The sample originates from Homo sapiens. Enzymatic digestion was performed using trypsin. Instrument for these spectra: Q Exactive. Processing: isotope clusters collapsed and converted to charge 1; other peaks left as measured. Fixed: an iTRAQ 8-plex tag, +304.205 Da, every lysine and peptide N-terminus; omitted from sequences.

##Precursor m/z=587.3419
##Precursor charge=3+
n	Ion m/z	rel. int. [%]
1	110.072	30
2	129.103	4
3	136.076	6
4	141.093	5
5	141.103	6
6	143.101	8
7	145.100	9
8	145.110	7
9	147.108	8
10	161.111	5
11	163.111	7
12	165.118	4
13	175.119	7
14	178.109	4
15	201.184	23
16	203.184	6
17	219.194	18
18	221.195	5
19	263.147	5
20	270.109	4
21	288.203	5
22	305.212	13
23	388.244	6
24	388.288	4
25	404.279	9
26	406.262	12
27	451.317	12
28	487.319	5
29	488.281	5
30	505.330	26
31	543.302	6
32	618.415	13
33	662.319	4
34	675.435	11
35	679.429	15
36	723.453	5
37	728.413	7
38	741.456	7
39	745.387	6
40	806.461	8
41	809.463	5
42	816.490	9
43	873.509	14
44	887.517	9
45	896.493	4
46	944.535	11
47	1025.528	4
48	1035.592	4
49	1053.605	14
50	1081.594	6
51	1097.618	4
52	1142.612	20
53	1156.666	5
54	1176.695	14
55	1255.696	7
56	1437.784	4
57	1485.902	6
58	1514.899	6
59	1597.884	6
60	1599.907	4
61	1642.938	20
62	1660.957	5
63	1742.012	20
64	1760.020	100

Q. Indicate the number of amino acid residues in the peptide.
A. The peptide is 11 residues long.

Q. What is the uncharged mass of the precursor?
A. The m/z less the proton mass (1.00728), all multiplied by 3, is 1759.004 Da.

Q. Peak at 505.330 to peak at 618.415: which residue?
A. The spacing of 113.085 matches leucine or isoleucine (L/I), whose residue mass is 113.084.

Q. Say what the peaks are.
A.
* 679.429 = y3
* 816.490 = y4
* 873.509 = y5
* 543.302 = y7^2
* 1142.612 = y8
* 1255.696 = y9
* 406.262 = b1
* 505.330 = b2
* 618.415 = b3
* 675.435 = b4
* 887.517 = b6
* 944.535 = b7
* 1081.594 = b8
* 1642.938 = b10
* 487.319 = b2-H2O
* 1053.605 = a8
* 1760.020 = p
* 270.109 = GPD internal
* 110.072 = immonium H
* 305.212 = intact tag

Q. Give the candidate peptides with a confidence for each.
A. TVIGPDGHKEV (secure)

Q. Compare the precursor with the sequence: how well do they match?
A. Error in ppm: -2.9 (calculated m/z 587.3436).

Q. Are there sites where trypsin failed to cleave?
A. 1 skipped, after K9.

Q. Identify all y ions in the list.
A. y3, y4, y5, y7, y8 and y9.